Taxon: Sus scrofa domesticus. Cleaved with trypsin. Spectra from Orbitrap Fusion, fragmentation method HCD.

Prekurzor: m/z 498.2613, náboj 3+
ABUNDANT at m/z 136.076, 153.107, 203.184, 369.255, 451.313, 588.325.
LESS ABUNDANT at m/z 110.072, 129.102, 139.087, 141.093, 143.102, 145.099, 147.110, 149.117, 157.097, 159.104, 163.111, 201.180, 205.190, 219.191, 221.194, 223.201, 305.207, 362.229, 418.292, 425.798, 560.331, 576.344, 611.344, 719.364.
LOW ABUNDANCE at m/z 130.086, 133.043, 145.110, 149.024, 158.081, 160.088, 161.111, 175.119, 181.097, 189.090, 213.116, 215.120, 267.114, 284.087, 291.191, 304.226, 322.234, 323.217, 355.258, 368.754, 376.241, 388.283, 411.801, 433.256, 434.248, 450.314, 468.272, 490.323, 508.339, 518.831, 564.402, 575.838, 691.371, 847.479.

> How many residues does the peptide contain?
7 residues in total.

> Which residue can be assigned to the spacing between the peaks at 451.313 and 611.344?
The match is cysteine (C) with carbamidomethylation: gap 160.031, residue mass 160.031.

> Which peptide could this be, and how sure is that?
[iTRAQ8plex]-GPEMYC[Carbamidomethyl]K[iTRAQ8plex]
Match confidence: 0.95

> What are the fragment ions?
immonium C(cam) (133.043) | immonium Y (136.076) | cleaved tag (305.207) | b1 (362.229) | y1 (451.313) | a3 (560.331) | b3 (588.325) | y2 (611.344) | a4 (691.371) | b4 (719.364)

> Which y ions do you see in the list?
y1 and y2.

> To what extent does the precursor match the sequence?
The expected m/z is 498.2631, making the error -3.7 ppm.

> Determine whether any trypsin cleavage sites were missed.
The peptide contains none.